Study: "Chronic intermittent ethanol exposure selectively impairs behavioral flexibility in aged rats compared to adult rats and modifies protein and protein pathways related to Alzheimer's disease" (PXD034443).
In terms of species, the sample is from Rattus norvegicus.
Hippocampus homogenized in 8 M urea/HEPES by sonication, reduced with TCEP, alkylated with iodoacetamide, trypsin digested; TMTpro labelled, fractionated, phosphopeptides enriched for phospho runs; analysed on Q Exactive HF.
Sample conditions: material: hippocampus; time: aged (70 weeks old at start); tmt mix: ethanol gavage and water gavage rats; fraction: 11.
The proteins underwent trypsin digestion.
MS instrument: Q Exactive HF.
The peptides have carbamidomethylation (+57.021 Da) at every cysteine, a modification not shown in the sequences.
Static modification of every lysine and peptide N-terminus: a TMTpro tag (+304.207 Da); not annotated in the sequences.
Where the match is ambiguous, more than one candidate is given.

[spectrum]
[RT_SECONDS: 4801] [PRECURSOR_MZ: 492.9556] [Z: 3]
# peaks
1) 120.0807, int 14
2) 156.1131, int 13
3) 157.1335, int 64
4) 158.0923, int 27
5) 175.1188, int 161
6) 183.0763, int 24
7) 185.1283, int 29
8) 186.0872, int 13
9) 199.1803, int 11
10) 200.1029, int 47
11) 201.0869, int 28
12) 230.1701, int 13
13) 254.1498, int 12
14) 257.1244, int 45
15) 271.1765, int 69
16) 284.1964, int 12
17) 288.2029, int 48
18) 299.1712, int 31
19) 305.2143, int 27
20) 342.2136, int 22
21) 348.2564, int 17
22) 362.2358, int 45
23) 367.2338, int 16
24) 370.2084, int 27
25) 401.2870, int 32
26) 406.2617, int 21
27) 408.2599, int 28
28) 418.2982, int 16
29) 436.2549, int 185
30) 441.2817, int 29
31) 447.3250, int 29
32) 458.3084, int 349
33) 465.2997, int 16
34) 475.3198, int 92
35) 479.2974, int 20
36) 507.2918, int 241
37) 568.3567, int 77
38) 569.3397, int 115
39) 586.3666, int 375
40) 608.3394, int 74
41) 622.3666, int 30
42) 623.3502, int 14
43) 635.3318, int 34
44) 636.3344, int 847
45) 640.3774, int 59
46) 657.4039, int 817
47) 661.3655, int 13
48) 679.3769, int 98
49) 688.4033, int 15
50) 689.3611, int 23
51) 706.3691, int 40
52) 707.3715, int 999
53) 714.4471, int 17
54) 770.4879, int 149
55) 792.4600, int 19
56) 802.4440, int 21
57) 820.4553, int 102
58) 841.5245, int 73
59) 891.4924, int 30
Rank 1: MAEAIAQGLIR (99%)
Modifications: only the fixed ones
Calculated mass: 1475.8455 Da
Backbone bonds with an ion: 10 of 10
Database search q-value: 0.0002
Organism: Rattus norvegicus
Order taken from the database: none
Fragment annotation: 707.3715 [b4]; 636.3344 [b3]; 657.4039 [y6]; 586.3666 [y5]; 458.3084 [y4]; 507.2918 [b2]; 436.2549 [b1]; 175.1188 [y1]; 770.4879 [y7]; 569.3397 [y5-NH3]; 820.4553 [b5]; 679.3769 [a4]; 608.3394 [a3]; 841.5245 [y8]; 271.1765 [y2-NH3]; 157.1335 [internal-AI-CO]; 640.3774 [y6-NH3]; 288.2029 [y2]; 200.1029 [internal-AQ]; 257.1244 [internal-AQG]; 401.2870 [y3]; 299.1712 [internal-QGL]; 891.4924 [b6]; 185.1283 [internal-AI]; 441.2817 [y4-NH3]; 408.2599 [a1]; 201.0869 [internal-AE]; 305.2143 [whole tag]; 158.0923 [y1-NH3]; 370.2084 [internal-IAQG]; 183.0763 [internal-AE-H2O]; 689.3611 [b4-H2O]; 802.4440 [b5-H2O]; 479.2974 [a2]; 792.4600 [a5]; 186.0872 [internal-QG]; 284.1964 [internal-GLI]